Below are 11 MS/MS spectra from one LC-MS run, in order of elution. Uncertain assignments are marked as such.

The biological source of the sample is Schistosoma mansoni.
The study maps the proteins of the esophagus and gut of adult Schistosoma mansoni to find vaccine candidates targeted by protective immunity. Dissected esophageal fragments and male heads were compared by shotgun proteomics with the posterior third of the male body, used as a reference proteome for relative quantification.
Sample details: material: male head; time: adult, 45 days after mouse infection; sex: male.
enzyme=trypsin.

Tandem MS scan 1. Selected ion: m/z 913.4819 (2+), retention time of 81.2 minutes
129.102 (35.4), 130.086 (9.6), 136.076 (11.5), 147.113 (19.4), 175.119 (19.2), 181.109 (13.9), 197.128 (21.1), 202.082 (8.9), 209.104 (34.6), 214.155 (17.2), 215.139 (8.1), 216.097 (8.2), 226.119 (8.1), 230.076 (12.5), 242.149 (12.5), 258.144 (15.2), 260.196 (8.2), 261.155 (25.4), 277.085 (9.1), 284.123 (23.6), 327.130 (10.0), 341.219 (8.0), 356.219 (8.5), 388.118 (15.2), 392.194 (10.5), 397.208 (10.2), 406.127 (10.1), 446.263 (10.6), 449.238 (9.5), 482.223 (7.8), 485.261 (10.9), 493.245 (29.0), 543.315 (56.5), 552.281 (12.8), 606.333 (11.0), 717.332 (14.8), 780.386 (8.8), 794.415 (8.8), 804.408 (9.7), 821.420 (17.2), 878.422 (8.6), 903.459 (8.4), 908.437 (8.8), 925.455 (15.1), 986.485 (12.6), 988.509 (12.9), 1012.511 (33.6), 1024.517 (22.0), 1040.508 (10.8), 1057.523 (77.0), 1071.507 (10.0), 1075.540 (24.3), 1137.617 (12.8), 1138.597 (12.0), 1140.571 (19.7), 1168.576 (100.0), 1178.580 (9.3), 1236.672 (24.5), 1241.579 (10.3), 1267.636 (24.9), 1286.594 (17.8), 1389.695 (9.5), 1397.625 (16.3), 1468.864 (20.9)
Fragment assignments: 129.102: y1-H2O, 130.086: y1-NH3, 147.113: y1, 181.109: a2, 209.104: b2, 258.144: y2-NH3, 552.281: b5, 780.386: b7, 804.408: y8, 908.437: b8
Possible peptides:
1) HATIELDQLSNGSAIQK at M+1 | medium
Neutral mass: 1824.949 Da (M+1 peak)

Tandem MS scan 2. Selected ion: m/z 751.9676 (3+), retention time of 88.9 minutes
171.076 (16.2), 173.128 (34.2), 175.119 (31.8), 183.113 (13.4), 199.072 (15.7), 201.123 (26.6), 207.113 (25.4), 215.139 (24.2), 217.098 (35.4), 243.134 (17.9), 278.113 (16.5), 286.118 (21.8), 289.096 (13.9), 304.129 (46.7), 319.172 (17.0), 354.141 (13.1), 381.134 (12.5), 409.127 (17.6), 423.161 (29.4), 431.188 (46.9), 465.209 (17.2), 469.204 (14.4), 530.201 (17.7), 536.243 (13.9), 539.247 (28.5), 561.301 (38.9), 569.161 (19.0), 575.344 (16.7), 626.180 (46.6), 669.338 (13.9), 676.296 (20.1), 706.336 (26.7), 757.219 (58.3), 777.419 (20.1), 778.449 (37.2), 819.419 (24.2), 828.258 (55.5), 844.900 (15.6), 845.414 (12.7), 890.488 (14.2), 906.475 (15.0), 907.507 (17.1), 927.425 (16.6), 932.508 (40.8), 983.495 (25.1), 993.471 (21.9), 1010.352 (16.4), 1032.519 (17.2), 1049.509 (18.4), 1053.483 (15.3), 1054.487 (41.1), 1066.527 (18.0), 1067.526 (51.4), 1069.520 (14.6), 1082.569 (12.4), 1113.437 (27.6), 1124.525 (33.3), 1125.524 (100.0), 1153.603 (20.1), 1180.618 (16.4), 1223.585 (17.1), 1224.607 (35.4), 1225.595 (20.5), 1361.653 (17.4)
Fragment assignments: 381.134: a3, 409.127: b3, 539.247: y5, 569.161: b4, 626.180: b5, 676.296: y6, 757.219: b6, 828.258: b7, 1010.352: b9-H2O, 1113.437: y9
Possible peptides:
1) C(+57.02)Q(-17.03)HC(+57.02)GMALSIC(+57.02)NYHGGYDK | very low
Neutral mass: 2252.881 Da

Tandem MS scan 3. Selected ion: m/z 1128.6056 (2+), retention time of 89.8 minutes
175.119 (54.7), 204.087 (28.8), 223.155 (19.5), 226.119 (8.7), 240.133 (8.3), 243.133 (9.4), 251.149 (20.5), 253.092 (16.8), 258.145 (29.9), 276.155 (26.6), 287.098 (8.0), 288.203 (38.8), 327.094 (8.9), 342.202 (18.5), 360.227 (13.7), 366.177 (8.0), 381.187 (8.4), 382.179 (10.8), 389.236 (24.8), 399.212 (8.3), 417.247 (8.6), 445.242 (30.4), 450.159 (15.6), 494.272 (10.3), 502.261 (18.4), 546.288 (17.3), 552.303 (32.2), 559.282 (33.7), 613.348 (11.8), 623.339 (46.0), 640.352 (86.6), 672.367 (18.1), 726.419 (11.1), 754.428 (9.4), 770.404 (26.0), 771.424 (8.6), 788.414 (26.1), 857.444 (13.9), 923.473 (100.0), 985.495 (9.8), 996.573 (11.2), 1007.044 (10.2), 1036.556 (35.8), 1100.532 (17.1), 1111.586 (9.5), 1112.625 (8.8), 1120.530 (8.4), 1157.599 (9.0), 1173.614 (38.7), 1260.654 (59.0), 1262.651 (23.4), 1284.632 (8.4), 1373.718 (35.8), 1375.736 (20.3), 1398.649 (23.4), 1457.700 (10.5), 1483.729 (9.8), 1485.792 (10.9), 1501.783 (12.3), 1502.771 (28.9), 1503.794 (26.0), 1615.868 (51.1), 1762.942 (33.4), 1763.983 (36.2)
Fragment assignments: 175.119: y1, 223.155: internal-HI-CO, 226.119: b2-H2O, 243.133: internal-LQ(+0.98), 251.149: internal-HI, 253.092: internal-DH, 366.177: internal-DHI, 381.187: b3, 382.179: y3-NH3, 399.212: y3, 494.272: b4, 623.339: b5-H2O, 640.352: y5, 754.428: b6, 923.473: y8, 1007.044: y17++, 1036.556: y9, 1173.614: y10, 1260.654: y11, 1373.718: y12, 1502.771: y13, 1615.868: y14, 1762.942: y15
Possible peptides:
1) KDHIFLQ(+0.98)LSHLPADQLHSR | low
2) KDHIFLQLSHLPADQLHSR at M+1 | very low
Protein: Succinate dehydrogenase [ubiquinone] flavoprotein subunit, mitochondrial (G4LY63)
Neutral mass: 2255.197 Da

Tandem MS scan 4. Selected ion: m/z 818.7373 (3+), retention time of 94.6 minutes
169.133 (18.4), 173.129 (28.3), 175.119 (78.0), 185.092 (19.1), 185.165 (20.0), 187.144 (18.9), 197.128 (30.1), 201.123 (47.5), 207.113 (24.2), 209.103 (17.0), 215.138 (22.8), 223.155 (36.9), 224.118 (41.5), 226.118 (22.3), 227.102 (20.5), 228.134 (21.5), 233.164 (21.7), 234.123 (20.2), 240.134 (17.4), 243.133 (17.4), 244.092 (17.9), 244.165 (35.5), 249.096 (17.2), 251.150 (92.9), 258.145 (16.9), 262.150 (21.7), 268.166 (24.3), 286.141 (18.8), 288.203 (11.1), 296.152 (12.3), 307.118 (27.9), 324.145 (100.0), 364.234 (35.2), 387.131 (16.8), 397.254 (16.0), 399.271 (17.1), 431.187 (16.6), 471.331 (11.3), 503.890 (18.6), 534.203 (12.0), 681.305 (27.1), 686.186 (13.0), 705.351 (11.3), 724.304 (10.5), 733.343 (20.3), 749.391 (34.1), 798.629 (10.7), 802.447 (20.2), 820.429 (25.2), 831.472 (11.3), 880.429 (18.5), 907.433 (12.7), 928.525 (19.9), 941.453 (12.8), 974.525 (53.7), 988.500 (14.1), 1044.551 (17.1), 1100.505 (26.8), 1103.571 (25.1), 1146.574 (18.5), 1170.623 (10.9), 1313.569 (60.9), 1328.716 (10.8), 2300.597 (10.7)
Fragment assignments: 223.155: a2, 251.150: b2, 364.234: b3, 397.254: y3, 749.391: b7, 802.447: y6, 880.429: b8, 1146.574: y9
Possible peptides:
1) LHISPSNMANQNTNEYLEHIK at M+1 | fairly high
Theoretical neutral mass: 2452.1805 Da
Neutral mass: 2453.190 Da (M+1 peak)
Order not fixed by the main ion series: L1-H2, S4-N7, A9-N12, T13-E15, Y16-E18, H19-K21

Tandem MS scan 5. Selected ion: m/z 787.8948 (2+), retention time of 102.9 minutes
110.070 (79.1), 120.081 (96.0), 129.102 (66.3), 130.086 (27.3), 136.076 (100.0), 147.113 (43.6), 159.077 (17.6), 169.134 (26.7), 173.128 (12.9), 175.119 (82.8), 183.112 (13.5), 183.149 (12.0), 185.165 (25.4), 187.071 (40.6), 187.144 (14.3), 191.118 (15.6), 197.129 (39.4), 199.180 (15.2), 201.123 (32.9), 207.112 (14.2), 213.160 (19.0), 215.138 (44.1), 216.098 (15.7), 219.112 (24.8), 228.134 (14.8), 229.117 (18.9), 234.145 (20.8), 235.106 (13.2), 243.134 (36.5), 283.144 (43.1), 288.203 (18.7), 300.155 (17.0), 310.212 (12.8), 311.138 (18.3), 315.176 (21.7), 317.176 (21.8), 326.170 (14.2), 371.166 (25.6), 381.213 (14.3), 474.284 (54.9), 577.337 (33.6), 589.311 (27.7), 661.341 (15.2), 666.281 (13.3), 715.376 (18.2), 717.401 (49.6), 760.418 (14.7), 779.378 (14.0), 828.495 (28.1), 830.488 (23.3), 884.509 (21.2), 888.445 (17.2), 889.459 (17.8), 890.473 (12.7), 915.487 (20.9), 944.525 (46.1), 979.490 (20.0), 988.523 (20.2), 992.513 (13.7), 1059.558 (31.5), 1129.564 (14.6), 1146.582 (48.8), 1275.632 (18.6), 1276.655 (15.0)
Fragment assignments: 159.077: a2, 175.119: y1, 187.071: b2, 288.203: y2, 300.155: b3, 474.284: y3, 589.311: y4, 717.401: y5, 779.378: precursor-NH3++, 830.488: y6, 944.525: y7, 1059.558: y8, 1129.564: y9-NH3, 1146.582: y9, 1275.632: y10
Possible peptides:
1) GELESN(+0.98)NIKDWIR | fairly high
Theoretical neutral mass: 1573.7736 Da
Neutral mass: 1573.775 Da
Order not fixed by the main ion series: G1-E2

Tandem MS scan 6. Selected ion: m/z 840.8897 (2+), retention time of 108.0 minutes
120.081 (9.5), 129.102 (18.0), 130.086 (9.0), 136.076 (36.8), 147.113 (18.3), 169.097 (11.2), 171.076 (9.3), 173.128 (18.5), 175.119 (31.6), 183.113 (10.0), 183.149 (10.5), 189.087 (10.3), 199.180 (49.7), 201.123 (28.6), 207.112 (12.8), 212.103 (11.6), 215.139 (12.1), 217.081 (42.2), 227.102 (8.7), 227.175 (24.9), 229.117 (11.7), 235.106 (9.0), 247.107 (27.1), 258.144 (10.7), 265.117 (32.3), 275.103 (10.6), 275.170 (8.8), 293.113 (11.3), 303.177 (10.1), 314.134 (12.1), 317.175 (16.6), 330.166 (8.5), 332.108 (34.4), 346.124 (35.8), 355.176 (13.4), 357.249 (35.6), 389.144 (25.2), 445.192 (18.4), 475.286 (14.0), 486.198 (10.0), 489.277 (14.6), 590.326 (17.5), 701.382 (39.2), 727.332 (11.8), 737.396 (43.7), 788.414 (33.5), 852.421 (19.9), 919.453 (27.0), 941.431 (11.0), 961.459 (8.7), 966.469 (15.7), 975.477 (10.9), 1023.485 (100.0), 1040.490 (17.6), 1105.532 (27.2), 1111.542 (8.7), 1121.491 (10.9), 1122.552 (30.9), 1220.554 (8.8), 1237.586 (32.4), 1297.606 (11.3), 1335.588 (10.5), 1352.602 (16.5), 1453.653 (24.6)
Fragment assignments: 129.102: y1-H2O, 130.086: y1-NH3, 136.076: Y immonium, 147.113: y1, 258.144: y2-NH3, 265.117: a2, 275.103: b2-H2O, 275.170: y2, 293.113: b2, 314.134: internal-SPE, 330.166: internal-ESL, 355.176: internal-PAW, 389.144: b3-H2O, 475.286: y4, 486.198: b4-H2O, 701.382: y6, 788.414: y7, 919.453: y8, 1105.532: y9
Possible peptides:
1) EYNPAWMSPESLQK at M+1 | high
Theoretical neutral mass: 1678.7661 Da
Protein: Protein kinase (A0A3Q0KIA3)
Neutral mass: 1679.765 Da (M+1 peak)
Order not fixed by the main ion series: E1-Y2, N3-A5, P9-E10, S11-L12

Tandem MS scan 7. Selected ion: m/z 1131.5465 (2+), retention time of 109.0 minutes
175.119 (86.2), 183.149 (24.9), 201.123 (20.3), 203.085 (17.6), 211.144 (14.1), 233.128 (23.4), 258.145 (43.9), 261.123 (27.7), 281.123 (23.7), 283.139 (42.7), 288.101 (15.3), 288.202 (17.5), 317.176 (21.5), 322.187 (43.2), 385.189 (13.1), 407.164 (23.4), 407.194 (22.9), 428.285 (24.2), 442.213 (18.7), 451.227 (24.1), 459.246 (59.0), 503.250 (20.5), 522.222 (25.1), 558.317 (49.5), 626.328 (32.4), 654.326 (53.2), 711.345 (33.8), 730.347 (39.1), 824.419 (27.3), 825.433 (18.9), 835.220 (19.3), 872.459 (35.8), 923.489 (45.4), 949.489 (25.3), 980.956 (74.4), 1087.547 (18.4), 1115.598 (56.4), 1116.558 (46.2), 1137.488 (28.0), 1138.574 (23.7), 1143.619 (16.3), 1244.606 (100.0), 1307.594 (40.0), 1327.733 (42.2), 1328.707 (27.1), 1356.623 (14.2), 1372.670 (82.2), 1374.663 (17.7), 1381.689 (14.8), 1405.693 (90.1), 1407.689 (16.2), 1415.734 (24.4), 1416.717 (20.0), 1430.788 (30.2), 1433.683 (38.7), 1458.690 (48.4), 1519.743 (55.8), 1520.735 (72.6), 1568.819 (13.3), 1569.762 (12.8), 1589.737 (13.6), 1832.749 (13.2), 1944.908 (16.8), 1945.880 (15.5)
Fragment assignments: 175.119: y1, 203.085: b2, 258.145: internal-LSG, 283.139: internal-PGQ, 322.187: y2, 385.189: b4-H2O, 442.213: b5-H2O, 459.246: y3, 558.317: y4, 872.459: y7, 1244.606: y10, 1372.670: y11, 1519.743: y12, 1520.735: y12 13C, 1945.880: y17
Possible peptides:
1) AMLSGPGQFQENETNVVHFR at M+1 | high
Theoretical neutral mass: 2260.0695 Da
Protein: Elongin-C (G4VL25)
Neutral mass: 2261.078 Da (M+1 peak)
Order not fixed by the main ion series: A1-M2, S4-Q8, E11-E13, T14-V16

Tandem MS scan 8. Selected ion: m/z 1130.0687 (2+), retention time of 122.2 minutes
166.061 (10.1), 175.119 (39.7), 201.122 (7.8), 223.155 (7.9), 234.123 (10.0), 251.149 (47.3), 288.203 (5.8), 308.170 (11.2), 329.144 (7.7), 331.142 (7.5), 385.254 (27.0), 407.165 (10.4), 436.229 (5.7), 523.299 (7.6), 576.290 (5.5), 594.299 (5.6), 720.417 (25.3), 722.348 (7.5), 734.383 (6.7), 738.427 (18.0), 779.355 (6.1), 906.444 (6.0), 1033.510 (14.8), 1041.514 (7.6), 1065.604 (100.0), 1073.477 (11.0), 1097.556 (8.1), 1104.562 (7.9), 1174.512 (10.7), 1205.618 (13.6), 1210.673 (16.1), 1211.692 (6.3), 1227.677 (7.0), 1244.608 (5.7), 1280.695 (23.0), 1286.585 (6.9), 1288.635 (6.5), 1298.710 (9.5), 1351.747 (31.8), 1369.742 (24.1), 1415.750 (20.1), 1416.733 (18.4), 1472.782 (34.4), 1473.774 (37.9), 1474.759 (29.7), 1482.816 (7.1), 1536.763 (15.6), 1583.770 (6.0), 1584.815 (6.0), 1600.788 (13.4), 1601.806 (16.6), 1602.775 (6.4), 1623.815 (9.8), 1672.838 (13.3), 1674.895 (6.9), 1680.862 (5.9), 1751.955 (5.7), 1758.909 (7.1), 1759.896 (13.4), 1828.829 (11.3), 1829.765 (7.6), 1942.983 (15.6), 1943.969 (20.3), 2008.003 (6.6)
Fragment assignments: 175.119: y1, 223.155: a2, 251.149: b2, 308.170: b3, 436.229: b4, 576.290: b6-H2O, 594.299: b6, 722.348: b7, 734.383: y6-CH4SO, 1033.510: b20-H2O++, 1097.556: precursor-CH4SO++, 1104.562: y10-CH4SO, 1205.618: y11-CH4SO, 1415.750: y13-CH4SO, 1536.763: y14, 1623.815: b16, 1943.969: y19-CH4SO, 2008.003: y19
Possible peptides:
1) LHGQSAQGPLTAAEVYAM(+15.99)LER at M+1 | fairly high
Theoretical neutral mass: 2257.1161 Da
Neutral mass: 2258.123 Da (M+1 peak)
Order not fixed by the main ion series: L1-H2, S5-A6, G8-Y16, A17-E20

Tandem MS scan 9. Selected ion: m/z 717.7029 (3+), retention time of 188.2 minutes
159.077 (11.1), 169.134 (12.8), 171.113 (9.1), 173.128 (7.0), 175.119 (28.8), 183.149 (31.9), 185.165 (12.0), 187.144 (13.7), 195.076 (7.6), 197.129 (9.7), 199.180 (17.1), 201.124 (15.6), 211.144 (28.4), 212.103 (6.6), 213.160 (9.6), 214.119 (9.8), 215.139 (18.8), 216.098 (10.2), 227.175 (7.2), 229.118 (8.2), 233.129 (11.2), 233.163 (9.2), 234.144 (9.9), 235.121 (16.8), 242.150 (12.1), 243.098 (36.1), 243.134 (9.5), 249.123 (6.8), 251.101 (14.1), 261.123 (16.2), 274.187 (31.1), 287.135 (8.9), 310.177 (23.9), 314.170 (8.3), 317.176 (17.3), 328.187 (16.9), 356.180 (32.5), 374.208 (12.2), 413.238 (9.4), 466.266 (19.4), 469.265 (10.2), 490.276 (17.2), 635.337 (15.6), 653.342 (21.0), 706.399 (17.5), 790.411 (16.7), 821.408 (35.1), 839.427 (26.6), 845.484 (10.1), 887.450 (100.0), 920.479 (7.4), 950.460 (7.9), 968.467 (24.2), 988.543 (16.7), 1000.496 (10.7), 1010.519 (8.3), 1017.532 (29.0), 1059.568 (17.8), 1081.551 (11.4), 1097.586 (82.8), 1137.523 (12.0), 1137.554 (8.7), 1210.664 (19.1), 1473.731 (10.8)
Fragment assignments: 175.119: y1, 214.119: b3, 274.187: y2, 706.399: y6, 821.408: y7, 920.479: y8, 1000.496: y9-NH3, 1010.519: y18-NH3++, 1017.532: y9
Possible peptides:
1) GGVMSQYLANLPVDGFIDVR | fairly high
Theoretical neutral mass: 2150.0830 Da
Neutral mass: 2150.087 Da
Order not fixed by the main ion series: G1-V3, M4-L11, G15-D18

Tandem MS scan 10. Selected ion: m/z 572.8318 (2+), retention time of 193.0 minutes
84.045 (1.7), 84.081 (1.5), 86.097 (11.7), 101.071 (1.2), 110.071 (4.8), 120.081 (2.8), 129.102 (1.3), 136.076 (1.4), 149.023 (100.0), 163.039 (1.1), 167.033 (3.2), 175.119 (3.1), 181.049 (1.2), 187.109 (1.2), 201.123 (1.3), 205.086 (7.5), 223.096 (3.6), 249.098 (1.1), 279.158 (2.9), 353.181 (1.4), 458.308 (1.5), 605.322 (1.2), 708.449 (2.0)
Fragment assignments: 84.045: E-H2O immonium, 86.097: L/I immonium, 101.071: a1, 175.119: y1, 353.181: b3-NH3
Possible peptides:
1) QLQMLELIR at M+1 | low
Neutral mass: 1143.649 Da (M+1 peak)

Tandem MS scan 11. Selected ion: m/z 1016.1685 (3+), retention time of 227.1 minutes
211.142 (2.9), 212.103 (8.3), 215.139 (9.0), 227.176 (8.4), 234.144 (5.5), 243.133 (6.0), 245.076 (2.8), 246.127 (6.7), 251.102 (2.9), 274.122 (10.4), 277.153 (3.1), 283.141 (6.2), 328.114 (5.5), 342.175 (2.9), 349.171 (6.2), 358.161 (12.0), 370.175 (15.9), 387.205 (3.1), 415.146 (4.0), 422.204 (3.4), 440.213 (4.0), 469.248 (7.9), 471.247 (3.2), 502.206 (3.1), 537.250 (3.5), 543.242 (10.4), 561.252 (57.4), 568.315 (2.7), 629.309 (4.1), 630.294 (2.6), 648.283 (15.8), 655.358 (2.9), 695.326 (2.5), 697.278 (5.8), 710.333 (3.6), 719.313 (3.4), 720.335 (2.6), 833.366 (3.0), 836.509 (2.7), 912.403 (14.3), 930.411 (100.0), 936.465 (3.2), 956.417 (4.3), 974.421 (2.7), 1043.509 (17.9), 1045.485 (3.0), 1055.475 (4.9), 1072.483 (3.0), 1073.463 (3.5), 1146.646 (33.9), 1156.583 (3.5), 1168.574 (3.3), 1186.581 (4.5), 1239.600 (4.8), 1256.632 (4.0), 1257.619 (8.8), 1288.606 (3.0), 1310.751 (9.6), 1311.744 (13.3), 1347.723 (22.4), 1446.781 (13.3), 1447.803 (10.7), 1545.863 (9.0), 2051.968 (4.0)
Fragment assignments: 211.142: internal-LP, 212.103: internal-PN, 215.139: a2, 227.176: internal-LL, 234.144: y2, 243.133: b2, 245.076: internal-ED, 246.127: internal-IC(+57.02)-CO, 274.122: internal-IC(+57.02), 277.153: internal-YL, 283.141: internal-PNA, 328.114: internal-PDD, 349.171: y3, 358.161: internal-LED, 370.175: internal-PNAS, 415.146: internal-SPDD, 440.213: b4-H2O, 471.247: internal-LLED, 543.242: y5-H2O, 561.252: y5, 648.283: y6, 719.313: y7, 833.366: y8, 912.403: y9-H2O, 930.411: y9, 956.417: b8-H2O, 974.421: b8, 1043.509: y10, 1055.475: b9-H2O, 1156.583: y11, 1168.574: b10-H2O, 1186.581: b10, 1239.600: b11-H2O, 1257.619: b11
Possible peptides:
1) ELNTIC(+57.02)N(+0.98)QVLALLEDYLLPNASPDDSK | low
2) ELN(+0.98)TIC(+57.02)NQVLALLEDYLLPNASPDDSK | very low
3) ELNTIC(+57.02)NQ(+0.98)VLALLEDYLLPNASPDDSK | very low
Neutral mass: 3045.484 Da